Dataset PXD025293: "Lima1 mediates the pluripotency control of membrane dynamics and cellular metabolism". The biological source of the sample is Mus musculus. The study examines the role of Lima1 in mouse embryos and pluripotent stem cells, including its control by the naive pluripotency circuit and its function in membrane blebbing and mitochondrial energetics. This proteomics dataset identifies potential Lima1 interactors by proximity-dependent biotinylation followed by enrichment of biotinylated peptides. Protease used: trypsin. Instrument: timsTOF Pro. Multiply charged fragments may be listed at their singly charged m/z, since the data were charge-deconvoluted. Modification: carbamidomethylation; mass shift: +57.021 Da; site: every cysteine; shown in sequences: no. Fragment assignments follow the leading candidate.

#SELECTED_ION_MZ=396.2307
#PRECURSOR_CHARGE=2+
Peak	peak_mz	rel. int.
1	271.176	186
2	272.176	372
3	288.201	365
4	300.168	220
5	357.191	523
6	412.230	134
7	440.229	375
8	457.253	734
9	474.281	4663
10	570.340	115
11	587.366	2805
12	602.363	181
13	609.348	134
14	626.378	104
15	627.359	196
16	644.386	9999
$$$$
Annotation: -
Matches: unknown